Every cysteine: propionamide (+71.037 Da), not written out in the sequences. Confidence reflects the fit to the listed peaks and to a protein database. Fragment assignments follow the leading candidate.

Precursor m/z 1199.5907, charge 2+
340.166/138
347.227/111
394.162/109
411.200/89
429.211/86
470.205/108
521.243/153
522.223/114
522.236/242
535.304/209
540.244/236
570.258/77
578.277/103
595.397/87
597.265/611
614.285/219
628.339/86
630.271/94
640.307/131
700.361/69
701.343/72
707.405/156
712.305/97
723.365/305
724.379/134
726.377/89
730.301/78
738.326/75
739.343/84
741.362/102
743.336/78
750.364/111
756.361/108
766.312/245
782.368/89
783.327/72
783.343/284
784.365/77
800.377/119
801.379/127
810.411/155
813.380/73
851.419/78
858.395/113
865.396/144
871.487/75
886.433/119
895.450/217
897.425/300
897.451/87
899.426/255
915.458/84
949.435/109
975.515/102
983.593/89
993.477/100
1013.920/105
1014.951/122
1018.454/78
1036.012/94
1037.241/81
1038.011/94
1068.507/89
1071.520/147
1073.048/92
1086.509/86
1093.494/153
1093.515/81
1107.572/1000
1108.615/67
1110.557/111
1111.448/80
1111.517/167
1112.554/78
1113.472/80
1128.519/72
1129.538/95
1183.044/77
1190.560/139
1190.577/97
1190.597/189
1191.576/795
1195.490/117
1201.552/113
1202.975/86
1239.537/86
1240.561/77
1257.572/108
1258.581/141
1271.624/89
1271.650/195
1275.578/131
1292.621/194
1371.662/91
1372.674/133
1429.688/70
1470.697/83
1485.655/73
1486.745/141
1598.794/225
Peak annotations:
m/z 1107.572: y11
m/z 597.265: b6-17
m/z 723.365: y7
m/z 897.425: y9
m/z 783.343: b7-17
m/z 540.244: b5-17
m/z 1598.794: y15
m/z 614.285: b6
m/z 895.450: b8-18
m/z 535.304: y5
m/z 1111.517: b10-17
m/z 810.411: y8
m/z 1071.520: y20^2
m/z 1372.674: y13+i
m/z 800.377: b7
m/z 347.227: y3
m/z 993.477: y10-17
m/z 1190.577: parent-18^2
m/z 1036.012: y19^2
m/z 1371.662: y13
m/z 411.200: b4-18
m/z 782.368: b7-18
m/z 429.211: b4
m/z 1128.519: b10
Top hit: QQATQGWINTYPLSSGMSTISK, 0.99
Formula: C104H164N28O35S | Calculated mass: 2397.1635 Da | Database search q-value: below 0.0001 | Protein's organism: Homo sapiens | Observed mass: 2397.167 Da

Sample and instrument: The sample under study is from Homo sapiens. Conditions of this sample: material: cerebral cortex; clinical group: Alzheimer disease; extract: sarkosyl-insoluble fraction. Digest: trypsin. Note that the instrument was timsTOF Pro.